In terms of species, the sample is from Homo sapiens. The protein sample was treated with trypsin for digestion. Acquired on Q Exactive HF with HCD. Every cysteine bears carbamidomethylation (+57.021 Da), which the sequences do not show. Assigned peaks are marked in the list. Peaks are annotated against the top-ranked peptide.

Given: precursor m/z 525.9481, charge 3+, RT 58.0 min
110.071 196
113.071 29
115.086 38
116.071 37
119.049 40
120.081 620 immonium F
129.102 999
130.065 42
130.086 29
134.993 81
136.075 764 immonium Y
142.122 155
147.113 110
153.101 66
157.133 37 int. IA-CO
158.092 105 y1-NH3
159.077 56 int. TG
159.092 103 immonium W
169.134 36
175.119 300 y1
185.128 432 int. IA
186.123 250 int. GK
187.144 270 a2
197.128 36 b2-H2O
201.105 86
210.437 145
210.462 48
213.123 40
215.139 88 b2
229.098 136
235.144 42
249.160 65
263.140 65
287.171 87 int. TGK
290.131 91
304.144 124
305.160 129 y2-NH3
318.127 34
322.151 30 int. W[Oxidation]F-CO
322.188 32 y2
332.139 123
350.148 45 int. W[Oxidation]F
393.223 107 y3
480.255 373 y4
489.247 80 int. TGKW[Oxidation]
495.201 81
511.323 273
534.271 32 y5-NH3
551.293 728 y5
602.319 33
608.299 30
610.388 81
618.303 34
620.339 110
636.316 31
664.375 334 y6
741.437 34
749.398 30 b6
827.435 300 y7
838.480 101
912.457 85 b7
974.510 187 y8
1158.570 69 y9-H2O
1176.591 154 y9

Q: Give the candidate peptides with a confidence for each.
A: ITGKW[Oxidation]FYIASAFR (90%)

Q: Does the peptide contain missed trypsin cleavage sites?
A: 1, on the C-terminal side of K4.